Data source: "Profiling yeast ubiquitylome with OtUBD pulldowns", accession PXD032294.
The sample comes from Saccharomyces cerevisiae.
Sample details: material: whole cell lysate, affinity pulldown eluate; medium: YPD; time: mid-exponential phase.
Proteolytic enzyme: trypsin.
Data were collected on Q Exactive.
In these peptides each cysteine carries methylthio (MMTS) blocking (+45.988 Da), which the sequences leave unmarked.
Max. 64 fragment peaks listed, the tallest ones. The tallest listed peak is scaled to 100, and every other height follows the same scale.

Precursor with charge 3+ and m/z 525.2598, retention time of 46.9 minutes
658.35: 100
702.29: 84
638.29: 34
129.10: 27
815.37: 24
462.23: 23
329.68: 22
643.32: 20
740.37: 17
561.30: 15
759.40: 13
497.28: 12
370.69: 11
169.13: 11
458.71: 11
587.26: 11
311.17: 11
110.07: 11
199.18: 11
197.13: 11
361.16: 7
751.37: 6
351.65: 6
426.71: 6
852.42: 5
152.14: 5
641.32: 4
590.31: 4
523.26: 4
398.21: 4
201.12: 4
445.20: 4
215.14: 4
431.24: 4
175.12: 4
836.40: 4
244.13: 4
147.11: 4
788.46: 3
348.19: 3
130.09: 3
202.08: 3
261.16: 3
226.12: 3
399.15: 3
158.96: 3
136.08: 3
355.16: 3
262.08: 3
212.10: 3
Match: RM[+15.9949]GPEDITPVNSNK (0.99)
Calculated mass: 1572.7566 Da; Precursor mass error: +0.6 ppm; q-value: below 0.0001; Measured neutral mass: 1572.758 Da
Peaks accounted for: 147.11: y1, 261.16: y2, 348.19: y3, 462.23: y4, 561.30: y5, 658.35: y6, 329.68: y6^2, 759.40: y7, 361.16: b3, 587.26: b5, 702.29: b6, 351.65: b6^2, 815.37: b7, 458.71: b8^2, 129.10: y1-H2O, 130.09: y1-NH3, 244.13: y2-NH3, 445.20: y4-NH3, 641.32: y6-NH3, 523.26: b5-CH4SO, 638.29: b6-CH4SO, 751.37: b7-CH4SO, 852.42: b8-CH4SO, 169.13: internal PV-CO, 197.13: internal PV, 202.08: internal NS, 215.14: internal IT, 311.17: internal PVN, 398.21: internal PVNS, 399.15: internal GPED